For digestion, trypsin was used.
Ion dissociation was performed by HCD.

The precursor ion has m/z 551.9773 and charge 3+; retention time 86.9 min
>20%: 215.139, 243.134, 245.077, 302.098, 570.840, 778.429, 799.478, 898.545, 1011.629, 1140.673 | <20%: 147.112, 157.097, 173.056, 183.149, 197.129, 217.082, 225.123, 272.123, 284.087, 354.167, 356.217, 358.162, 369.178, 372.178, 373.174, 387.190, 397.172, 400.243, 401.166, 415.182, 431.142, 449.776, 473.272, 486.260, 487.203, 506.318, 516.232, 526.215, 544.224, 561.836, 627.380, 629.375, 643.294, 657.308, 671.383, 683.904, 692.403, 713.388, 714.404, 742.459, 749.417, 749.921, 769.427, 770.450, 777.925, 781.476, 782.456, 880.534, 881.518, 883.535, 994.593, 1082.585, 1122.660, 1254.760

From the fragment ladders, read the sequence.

The precursor, m/z 551.9773 with charge state 3+, has neutral mass 1652.910 Da.

Starting from water plus a proton (19.018), the y series reads from the C-terminus:
y1 147.112: +128.094 = K
y? 473.272: +326.160 = a gap, left open
y? 629.375: +156.103 = R
y? 742.459: +113.084 = L/I
y? 799.478: +57.019 = G
y? 898.545: +99.067 = V
y? 1011.629: +113.084 = L/I
y? 1140.673: +129.044 = E
What is left from the last y ion to MH+: 513.24 = a gap, left open

Reading from the N-terminal end, the b series starts at a proton (1.007):
b? 157.097: +156.090 = a gap that could be R, or G + V
b? 272.123: +115.026 = D
b? 401.166: +129.043 = E
b? 643.294: +242.128 = a gap that could be E + L/I, or K + N

The complement of y 1140.673 lies 113.09 from b 401.166: L/I

Together the steps give <156.090>DELELVGLR<326.160>K, with each open stretch written as its mass. L stands for leucine or isoleucine, which have the same mass.

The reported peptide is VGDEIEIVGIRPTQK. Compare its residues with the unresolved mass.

- VG: calculated 156.090, observed 156.090
- PTQ: calculated 326.159, observed 326.160
Total: 1652.910 Da calculated, 1652.910 Da from the precursor.

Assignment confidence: confident
Peak assignments:
147.11	y1 +K
473.27	y4 +PTQ
629.38	y5 +R
742.46	y6 +I
799.48	y7 +G
400.24	y7(2+)
898.55	y8 +V
449.78	y8(2+)
1011.63	y9 +I
506.32	y9(2+)
1140.67	y10 +E
570.84	y10(2+)
627.38	y11(2+) +I
749.42	y13(2+) +DE
777.93	y14(2+) +G
157.10	b2 +VG
272.12	b3 +D
401.17	b4 +E
643.29	b6 +IE
782.46	y7-NH3
880.53	y8-H2O
881.52	y8-NH3
1122.66	y10-H2O
561.84	y10-H2O(2+)
373.17	a4
173.06	int. GD
215.14	int. EI-CO
217.08	int. DE-CO
225.12	int. EI-H2O
243.13	int. EI
245.08	int. DE
284.09	int. GDE-H2O
302.10	int. GDE
354.17	int. EIE-H2O
356.22	int. IEI
358.16	int. DEI
372.18	int. EIE
415.18	int. GDEI
487.20	int. DEIE
749.92	y13(2+) M+1
778.43	y14(2+) M+1